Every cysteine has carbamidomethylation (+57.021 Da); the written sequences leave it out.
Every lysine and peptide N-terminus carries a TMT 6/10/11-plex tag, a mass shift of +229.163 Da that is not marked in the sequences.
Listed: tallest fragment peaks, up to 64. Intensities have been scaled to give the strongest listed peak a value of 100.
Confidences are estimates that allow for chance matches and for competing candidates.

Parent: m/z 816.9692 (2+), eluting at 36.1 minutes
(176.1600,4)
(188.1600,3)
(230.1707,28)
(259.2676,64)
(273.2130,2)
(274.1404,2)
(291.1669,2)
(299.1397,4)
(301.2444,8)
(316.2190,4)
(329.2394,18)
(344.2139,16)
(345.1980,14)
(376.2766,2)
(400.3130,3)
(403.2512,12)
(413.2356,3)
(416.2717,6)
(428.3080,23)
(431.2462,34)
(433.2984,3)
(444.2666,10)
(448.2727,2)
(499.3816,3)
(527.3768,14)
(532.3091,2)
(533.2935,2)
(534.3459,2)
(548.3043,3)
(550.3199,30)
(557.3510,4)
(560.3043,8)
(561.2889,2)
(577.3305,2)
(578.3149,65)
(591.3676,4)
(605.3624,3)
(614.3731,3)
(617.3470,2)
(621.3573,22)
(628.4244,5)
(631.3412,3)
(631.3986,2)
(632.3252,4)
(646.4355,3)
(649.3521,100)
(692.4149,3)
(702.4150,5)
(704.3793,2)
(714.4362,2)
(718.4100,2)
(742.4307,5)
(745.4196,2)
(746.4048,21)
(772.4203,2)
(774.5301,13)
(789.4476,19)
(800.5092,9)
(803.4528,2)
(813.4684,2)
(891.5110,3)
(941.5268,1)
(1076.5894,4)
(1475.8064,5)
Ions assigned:
376.2766 y1
433.2984 y2
534.3459 y3
591.3676 y4
692.4149 y5
891.5110 y7
1076.5894 y9
345.1980 b1
444.2666 b2
557.3510 b3
614.3731 b4
742.4307 b5
813.4684 b6
941.5268 b7
803.4528 y6-NH3
416.2717 a2
714.4362 a5
230.1707 intact tag
Proposed peptide: DVIGQAQTGTGK [high]
Error: -0.6 ppm
Explained intensity: 15%
Protein match: DEAD-box ATP-dependent RNA helicase CshA (cshA, P96614)
Position in protein: 42-53
Species: Bacillus subtilis
Neutral mass: 1631.924 Da

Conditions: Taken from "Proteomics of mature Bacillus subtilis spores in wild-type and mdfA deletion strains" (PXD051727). Organism(s): Bacillus subtilis PY79. Sample details: strain: PY79; material: mature spores; extract: high pH reversed-phase peptide fraction; fraction: 4. Cleavage enzyme: trypsin. The instrument used was Orbitrap Fusion.